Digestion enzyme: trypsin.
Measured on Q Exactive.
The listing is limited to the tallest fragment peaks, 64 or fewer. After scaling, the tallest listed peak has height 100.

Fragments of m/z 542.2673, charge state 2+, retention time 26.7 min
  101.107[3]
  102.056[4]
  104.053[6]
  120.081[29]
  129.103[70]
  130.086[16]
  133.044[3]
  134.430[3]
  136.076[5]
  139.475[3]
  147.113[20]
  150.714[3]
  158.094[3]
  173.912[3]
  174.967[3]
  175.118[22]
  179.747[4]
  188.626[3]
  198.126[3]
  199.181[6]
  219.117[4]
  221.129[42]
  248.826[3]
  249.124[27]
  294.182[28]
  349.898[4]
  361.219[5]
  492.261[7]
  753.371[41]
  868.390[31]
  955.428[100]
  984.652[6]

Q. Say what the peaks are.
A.
175.118 y1 +R
361.219 y3 +SV
492.261 y4 +M
753.371 y6 +FN
868.390 y7 +D
955.428 y8 +S
158.094 y1-NH3
198.126 b2-H2O
101.107 a1
104.053 imm(M)
120.081 imm(F)

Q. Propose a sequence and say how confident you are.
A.
- KSDFNMSVR - 99%

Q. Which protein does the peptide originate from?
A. Uncharacterized protein (TPE_0042, S5ZR86, Treponema pedis), residues 14 to 22.

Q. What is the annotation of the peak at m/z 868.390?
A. Identity of m/z 868.390: y7 - the last 7 residues (DFNMSVR), charge 1+.

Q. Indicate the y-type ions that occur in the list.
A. y1, y3, y4, y6, y7 and y8.

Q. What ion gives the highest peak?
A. It is y8 at m/z 955.428: the last 8 residues (SDFNMSVR), charge 1+.